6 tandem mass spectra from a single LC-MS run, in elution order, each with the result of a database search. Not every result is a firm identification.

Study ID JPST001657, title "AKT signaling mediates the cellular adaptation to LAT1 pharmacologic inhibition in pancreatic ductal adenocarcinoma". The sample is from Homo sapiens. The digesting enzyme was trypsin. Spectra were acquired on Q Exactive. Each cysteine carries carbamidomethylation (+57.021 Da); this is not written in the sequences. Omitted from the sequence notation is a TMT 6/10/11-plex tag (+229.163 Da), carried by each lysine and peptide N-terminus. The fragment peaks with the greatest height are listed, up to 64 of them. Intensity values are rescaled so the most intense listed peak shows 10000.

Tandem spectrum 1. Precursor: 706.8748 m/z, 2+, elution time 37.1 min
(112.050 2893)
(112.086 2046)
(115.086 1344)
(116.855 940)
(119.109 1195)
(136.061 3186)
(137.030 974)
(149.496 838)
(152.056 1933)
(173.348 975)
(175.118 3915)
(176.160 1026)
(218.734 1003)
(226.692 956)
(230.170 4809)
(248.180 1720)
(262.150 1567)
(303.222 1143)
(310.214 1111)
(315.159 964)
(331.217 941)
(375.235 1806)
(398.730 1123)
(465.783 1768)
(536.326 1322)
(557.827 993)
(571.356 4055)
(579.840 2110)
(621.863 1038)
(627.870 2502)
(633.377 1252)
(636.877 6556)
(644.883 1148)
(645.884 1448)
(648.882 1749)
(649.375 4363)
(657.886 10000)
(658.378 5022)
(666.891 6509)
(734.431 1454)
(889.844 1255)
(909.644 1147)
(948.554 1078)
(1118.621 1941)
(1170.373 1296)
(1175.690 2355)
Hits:
* TTSRS[+79.9663]PVLSR, 0.50
* TT[+79.9663]SRSPVLSR, 0.25
* TTS[+79.9663]RSPVLSR, 0.20
The doubt is over which residue is modified.
Measured neutral mass: 1411.735 Da
Annotated peaks under the best match: {"175.118": "y1", "262.150": "y2", "375.235": "y3", "571.356": "y5", "331.217": "b1", "658.378": "b4-NH3", "303.222": "a1", "657.886": "precursor-H3PO4(2+)", "310.214": "internal PVL", "112.086": "R-NH3 immonium", "230.170": "cleaved tag"}

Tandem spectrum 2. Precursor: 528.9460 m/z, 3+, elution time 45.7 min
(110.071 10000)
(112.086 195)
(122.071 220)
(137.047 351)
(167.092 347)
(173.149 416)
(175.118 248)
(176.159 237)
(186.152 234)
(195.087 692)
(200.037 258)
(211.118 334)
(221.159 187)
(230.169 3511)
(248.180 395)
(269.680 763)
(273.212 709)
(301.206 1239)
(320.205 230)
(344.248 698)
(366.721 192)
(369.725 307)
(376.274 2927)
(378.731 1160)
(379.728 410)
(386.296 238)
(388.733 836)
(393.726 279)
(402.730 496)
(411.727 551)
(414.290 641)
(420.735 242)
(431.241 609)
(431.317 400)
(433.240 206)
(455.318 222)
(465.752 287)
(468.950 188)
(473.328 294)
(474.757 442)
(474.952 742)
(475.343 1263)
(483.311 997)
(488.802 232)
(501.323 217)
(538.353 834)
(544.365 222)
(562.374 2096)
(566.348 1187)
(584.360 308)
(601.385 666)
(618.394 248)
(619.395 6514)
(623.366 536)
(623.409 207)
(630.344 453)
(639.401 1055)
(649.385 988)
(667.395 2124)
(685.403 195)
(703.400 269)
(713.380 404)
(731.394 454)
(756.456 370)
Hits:
* ALS[+79.9663]M[+15.9949]THGSVK, 0.60
* ALSM[+15.9949]T[+79.9663]HGSVK, 0.40
The doubt is over which residue is modified.
Measured neutral mass: 1583.816 Da
Annotated peaks under the best match: {"376.274": "y1", "475.343": "y2", "562.374": "y3", "619.395": "y4", "756.456": "y5", "378.731": "y5(2+)", "301.206": "b1", "414.290": "b2", "544.365": "y3-H2O", "601.385": "y4-H2O", "369.725": "y5-H2O(2+)", "483.311": "b3-H3PO4", "630.344": "b4-H3PO4", "731.394": "b5-H3PO4", "273.212": "a1", "386.296": "a2", "167.092": "internal HG-CO", "195.087": "internal HG", "110.071": "H immonium", "230.169": "cleaved tag"}

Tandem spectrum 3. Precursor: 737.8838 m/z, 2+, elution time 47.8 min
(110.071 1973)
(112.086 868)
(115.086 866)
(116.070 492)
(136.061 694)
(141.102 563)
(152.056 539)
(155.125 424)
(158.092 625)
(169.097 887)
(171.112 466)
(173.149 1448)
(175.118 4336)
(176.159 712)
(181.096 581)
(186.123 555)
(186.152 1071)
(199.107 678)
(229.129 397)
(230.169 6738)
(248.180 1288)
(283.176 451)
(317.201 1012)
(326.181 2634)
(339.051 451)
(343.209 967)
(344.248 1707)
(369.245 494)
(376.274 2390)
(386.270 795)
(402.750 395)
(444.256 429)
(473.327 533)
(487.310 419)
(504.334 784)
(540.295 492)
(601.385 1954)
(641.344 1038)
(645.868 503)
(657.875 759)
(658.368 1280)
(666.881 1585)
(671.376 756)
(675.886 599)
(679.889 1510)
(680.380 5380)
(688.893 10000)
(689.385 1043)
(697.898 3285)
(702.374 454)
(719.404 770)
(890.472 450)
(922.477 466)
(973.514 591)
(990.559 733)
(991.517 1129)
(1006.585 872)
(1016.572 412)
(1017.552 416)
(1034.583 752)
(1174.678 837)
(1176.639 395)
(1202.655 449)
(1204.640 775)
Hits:
* RTYS[+79.9663]LTTPAR, 0.60
* RTYSLT[+79.9663]TPAR, 0.30
The doubt is over which residue is modified.
Measured neutral mass: 1473.753 Da
Annotated peaks under the best match: {"175.118": "y1", "343.209": "y3", "444.256": "y4", "386.270": "b1", "158.092": "y1-NH3", "229.129": "y2-NH3", "326.181": "y3-NH3", "890.472": "y8-H3PO4", "991.517": "y9-H3PO4", "719.404": "b4-H3PO4", "1034.583": "b7-H3PO4", "688.893": "precursor-H3PO4(2+)", "112.086": "R-NH3 immonium", "230.169": "cleaved tag"}

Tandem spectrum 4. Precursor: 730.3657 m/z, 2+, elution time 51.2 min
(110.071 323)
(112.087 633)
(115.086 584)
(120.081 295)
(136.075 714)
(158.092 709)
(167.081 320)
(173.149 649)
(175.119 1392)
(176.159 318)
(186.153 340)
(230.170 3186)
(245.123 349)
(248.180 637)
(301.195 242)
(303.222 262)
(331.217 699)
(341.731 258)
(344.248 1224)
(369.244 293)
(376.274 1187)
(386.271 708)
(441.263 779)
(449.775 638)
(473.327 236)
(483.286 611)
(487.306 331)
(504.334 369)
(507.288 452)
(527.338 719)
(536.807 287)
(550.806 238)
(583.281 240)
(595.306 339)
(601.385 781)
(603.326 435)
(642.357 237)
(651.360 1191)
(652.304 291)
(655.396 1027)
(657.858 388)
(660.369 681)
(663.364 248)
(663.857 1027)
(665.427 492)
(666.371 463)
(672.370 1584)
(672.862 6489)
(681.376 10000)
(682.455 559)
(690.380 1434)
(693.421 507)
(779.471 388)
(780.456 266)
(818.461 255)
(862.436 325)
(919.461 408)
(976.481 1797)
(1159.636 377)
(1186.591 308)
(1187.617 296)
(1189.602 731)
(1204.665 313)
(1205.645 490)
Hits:
* RGGPIS[+79.9663]FSSSR, 0.55
* RGGPISFS[+79.9663]SSR, 0.35
* RGGPISFSS[+79.9663]SR, 0.05
The doubt is over which residue is modified.
Measured neutral mass: 1458.717 Da
Annotated peaks under the best match: {"175.119": "y1", "583.281": "y5", "386.271": "b1", "158.092": "y1-NH3", "245.123": "y2-NH3", "652.304": "y6-H3PO4", "862.436": "y8-H3PO4", "919.461": "y9-H3PO4", "976.481": "y10-H3PO4", "483.286": "b3-NH3", "693.421": "b5-NH3", "779.471": "b6-H3PO4", "507.288": "b8-H3PO4(2+)", "550.806": "b9-H3PO4(2+)", "1187.617": "b10-H3PO4", "681.376": "precursor-H3PO4(2+)", "112.087": "R-NH3 immonium", "120.081": "F immonium", "230.170": "cleaved tag"}

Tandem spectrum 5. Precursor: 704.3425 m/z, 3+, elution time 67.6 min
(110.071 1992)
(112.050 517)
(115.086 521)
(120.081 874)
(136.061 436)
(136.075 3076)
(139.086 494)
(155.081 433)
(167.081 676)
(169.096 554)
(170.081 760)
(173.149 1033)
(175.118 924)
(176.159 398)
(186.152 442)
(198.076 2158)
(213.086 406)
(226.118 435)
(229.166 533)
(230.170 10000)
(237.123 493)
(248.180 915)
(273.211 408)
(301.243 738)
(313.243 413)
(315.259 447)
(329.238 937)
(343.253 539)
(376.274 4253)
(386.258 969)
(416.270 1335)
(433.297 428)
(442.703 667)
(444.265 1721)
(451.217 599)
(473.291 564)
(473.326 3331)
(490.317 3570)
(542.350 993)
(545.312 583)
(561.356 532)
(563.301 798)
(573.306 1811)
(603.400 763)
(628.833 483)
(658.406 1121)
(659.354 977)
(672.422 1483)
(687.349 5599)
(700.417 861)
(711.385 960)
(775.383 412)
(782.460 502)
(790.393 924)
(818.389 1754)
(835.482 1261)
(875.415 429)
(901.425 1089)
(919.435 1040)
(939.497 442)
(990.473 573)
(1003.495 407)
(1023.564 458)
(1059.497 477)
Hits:
* VDENMTASTYS[+79.9663]LNK, 0.95
Measured neutral mass: 2110.006 Da
Stretches of unproven order: S8-S11
Annotated peaks: {"376.274": "y1", "490.317": "y2", "603.400": "y3", "329.238": "b1", "444.265": "b2", "573.306": "b3", "687.349": "b4", "818.389": "b5", "919.435": "b6", "990.473": "b7", "473.291": "y2-NH3", "672.422": "y4-H3PO4", "835.482": "y5-H3PO4", "1023.564": "y7-H3PO4", "901.425": "b6-H2O", "1059.497": "b8-H2O", "301.243": "a1", "416.270": "a2", "545.312": "a3", "659.354": "a4", "790.393": "a5", "136.075": "Y immonium", "230.170": "cleaved tag"}

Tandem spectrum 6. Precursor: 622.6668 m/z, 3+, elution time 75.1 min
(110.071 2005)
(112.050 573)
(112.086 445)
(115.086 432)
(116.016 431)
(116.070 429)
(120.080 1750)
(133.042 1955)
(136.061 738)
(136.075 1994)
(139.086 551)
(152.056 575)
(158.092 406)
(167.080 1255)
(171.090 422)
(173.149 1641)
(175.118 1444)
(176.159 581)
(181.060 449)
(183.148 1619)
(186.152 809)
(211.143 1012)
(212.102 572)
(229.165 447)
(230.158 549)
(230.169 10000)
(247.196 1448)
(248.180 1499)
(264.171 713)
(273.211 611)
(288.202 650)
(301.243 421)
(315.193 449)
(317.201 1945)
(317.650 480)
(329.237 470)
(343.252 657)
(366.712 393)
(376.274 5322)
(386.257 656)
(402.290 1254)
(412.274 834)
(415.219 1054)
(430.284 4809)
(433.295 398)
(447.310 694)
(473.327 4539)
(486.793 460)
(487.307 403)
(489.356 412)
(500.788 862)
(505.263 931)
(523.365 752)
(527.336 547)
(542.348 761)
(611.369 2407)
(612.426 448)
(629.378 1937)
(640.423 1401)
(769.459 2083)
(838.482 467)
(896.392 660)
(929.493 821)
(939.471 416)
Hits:
* SIPLECPLSS[+79.9663]PK, 0.95
* SIPLECPLS[+79.9663]SPK, 0.05
The doubt is over which residue is modified.
Measured neutral mass: 1864.979 Da
Stretches of unproven order: P7-S10
Annotated peaks under the best match: {"376.274": "y1", "473.327": "y2", "317.201": "b1", "430.284": "b2", "527.336": "b3", "640.423": "b4", "769.459": "b5", "929.493": "b6", "542.348": "y3-H3PO4", "629.378": "y4-H3PO4", "315.193": "y4-H3PO4(2+)", "412.274": "b2-H2O", "402.290": "a2", "612.426": "a4", "133.042": "C(cam) immonium", "230.169": "cleaved tag"}